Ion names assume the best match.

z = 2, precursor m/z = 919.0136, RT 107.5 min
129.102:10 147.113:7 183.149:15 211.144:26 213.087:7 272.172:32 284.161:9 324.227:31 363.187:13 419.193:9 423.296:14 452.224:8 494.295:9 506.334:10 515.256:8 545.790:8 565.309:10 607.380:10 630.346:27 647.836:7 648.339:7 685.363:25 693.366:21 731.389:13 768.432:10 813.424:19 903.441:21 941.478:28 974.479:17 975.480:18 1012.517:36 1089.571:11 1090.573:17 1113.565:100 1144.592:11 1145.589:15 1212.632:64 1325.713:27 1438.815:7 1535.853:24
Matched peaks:
272.172	y2 +PR
515.256	y4 +NE
685.363	y6 +GL
813.424	y7 +Q
941.478	y8 +Q
1012.517	y9 +A
1113.565	y10 +T
1212.632	y11 +V
1325.713	y12 +L
1535.853	y14 +PL
768.432	y14^2
284.161	b3-18
494.295	b5-18
607.380	b6-18
183.149	int(LP-28)
211.144	int(LP)
324.227	int(LPL)
423.296	int(PLLV)
Top hit: TSLPLLVTAQQGLNEPR, 0.99
Matched intensity: 64%
Bonds covered: 10 of 16
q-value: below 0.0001
Source protein: Electron transfer flavoprotein subunit beta (BATR1942_12025, A0ABM5LZL8)
Residues: 168-184
Species: Bacillus atrophaeus
Residues whose order the peaks leave open: T1-L3, P4-L5, G12-L13, N14-E15, P16-R17
Likely also present: TAAHAIQPDIAFGVDVGIAGDTPGISEK (3+), giving y1 147.113, y3 363.187, b5 452.224, b6 565.309, y6 630.346, b7 693.366, y7 731.389, y9 903.441, y10 974.479, b11 1089.571

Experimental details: The sample was taken from Bacillus atrophaeus ATCC 9372. The sample: strain: ATCC 9372; material: spores; extract: SDS-PAGE single band, trypsin digest. Digestion: trypsin. Instrument of acquisition: Q Exactive HF.